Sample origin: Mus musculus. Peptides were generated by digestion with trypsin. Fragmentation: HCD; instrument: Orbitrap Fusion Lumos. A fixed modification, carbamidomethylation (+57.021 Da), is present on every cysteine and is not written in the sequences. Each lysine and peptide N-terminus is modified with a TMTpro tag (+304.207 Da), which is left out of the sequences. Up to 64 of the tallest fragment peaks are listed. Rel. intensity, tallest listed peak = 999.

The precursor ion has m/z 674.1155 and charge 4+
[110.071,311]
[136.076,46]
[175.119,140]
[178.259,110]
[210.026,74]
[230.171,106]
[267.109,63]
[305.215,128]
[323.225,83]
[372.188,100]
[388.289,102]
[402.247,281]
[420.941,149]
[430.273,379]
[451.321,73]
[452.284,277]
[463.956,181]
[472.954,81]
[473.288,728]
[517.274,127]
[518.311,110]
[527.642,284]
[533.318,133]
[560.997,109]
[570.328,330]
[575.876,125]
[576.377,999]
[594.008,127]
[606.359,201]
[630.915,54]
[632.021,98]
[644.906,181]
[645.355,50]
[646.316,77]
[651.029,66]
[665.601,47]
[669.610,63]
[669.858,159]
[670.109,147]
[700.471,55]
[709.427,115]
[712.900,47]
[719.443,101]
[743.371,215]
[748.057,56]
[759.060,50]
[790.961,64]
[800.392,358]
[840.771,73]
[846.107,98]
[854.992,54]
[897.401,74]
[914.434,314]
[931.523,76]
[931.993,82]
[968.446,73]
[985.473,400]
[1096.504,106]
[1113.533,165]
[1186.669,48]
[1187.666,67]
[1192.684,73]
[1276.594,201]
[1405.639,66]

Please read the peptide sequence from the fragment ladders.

Since the precursor at m/z 674.1155 has charge 4+, its neutral mass is 2692.433 Da.

y series, C-terminal end first, starting from the mass of water plus a proton (19.018):
y1 175.119: +156.101 = R
y3 402.247: +227.128 = a gap that may be A + R, or L/I + N, or Q + V (this step gives no order)
y4 517.274: +115.027 = D
y5 646.316: +129.042 = E
y6 743.371: +97.055 = P
y7 800.392: +57.021 = G
y8 914.434: +114.042 = N
y9 985.473: +71.039 = A
y10 1113.533: +128.060 = Q
y11 1276.594: +163.061 = Y
y12 1405.639: +129.045 = E
Difference between MH+ and the last y ion: 1287.80 = a gap (residues unknown)

b-ion ladder, read starting at the N-terminus, from a single proton (1.007):
b1 452.284: +451.277 = F with the terminal +304.21
b3 606.359: +154.075 = a gap that may be G + P (this step gives no order)
b4 719.443: +113.084 = L/I

The complement of y 1405.639 lies 569.37 from b 719.443: a gap that may be H + K(+304.21) (this step gives no order)

The steps fix F[154.075]L[569.37]EYQANGPED[227.128]R, where a mass stands for residues that they leave open. Any L could be I.

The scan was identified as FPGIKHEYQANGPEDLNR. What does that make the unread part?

154.075: PG, 154.074 by calculation
569.37: K[TMTpro]H, 569.361 by calculation
227.128: LN, 227.127 by calculation
Its calculated mass is 2692.422 Da, and the precursor gives 2692.433.

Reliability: very high
Assignments:
110.071,imm. H
136.076,imm. Y
175.119,y1
267.109,int HE
305.215,intact tag
372.188,y6++
402.247,y3
430.273,b6+++
452.284,b1
473.288,b7+++
517.274,y4
527.642,b8+++
570.328,b9+++
576.377,b5++
594.008,b10+++
606.359,b3
632.021,b11+++
644.906,b6++
646.316,y5
651.029,b12+++
669.610,parent-H2O++++
669.858,parent-NH3++++
670.109,parent-NH3++++ iso1
700.471,int PGIK
709.427,b7++
719.443,b4
743.371,y6
748.057,y17+++
790.961,b8++
800.392,y7
854.992,b9++
897.401,y8-NH3
914.434,y8
968.446,y9-NH3
985.473,y9
1096.504,y10-NH3
1113.533,y10
1276.594,y11
1405.639,y12